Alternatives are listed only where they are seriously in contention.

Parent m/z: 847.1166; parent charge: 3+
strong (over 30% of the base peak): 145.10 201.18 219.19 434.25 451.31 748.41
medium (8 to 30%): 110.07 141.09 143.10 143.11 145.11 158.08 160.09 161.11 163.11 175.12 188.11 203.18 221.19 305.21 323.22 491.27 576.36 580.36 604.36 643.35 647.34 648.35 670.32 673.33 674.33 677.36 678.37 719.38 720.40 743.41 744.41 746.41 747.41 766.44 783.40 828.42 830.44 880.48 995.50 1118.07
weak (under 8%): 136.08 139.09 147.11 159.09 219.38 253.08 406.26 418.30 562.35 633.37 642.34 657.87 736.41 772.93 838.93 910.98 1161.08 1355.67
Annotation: 451.31 is y1, 580.36 is y2, 766.44 is y3, 880.48 is y4, 995.50 is y5, 910.98 is y9++, 434.25 is b1, 491.27 is b2, 604.36 is b3, 719.38 is b4, 657.87 is b6++, 772.93 is b8++, 830.44 is b9++, 562.35 is y2-H2O, 406.26 is a1, 136.08 is immonium Y, 159.09 is immonium W
Best hit: [iTRAQ8plex]-EGIDK[iTRAQ8plex]YTEN[Deamidated]NWEK[iTRAQ8plex] (98%)
Chemical formula: C92[13C]21H175N26[15N]3O36
Monoisotopic mass: 2538.3370 Da
Error: -3.6 ppm
Share of listed intensity explained: 24%
Backbone bonds with an ion: 10 of 12
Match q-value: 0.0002
From protein: Prolyl 3-hydroxylase 1 (C7M84_009034, A0A423T7Z1)

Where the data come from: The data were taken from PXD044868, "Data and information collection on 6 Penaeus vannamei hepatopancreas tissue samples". Sampled organism(s): Penaeus vannamei. Conditions of this sample: material: hepatopancreas; treatment: white spot syndrome virus infection; time: 12 h post infection. Proteins were digested with trypsin. The data come from Q Exactive HF.